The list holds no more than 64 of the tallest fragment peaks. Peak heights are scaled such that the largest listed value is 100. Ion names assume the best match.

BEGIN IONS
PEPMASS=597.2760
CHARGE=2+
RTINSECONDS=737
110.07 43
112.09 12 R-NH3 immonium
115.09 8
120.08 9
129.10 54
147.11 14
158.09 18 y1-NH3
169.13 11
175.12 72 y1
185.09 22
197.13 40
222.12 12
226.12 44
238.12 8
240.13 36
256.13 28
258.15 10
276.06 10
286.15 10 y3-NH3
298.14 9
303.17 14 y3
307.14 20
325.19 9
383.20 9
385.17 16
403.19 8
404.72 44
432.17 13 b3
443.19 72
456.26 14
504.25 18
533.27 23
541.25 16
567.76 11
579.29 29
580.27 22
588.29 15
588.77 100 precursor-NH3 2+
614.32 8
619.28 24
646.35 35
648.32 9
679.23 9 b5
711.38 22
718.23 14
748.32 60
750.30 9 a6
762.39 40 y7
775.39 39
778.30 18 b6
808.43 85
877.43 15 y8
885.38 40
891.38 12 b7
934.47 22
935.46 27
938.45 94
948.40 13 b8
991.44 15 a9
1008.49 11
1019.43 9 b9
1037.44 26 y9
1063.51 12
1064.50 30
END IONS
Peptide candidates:
* RC[Carbamidomethyl]DC[Carbamidomethyl]SVLGAR - 0.99
Modified residues: carbamidomethylation on C2 and carbamidomethylation on C4; Monoisotopic mass: 1192.5441 Da; Precursor error: -5.6 ppm; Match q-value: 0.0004; Protein's organism: Bos taurus; Neutral mass: 1192.537 Da; Specificity: one end was not made by the enzyme; Order taken from the database: C4-S5

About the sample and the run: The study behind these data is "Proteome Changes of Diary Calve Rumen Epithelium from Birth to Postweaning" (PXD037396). Sample from Bos taurus. Conditions of this sample: strain: Holstein; material: rumen epithelium. Enzymatic digestion was performed using trypsin. Precursors were fragmented using HCD; instrument: Q Exactive HF.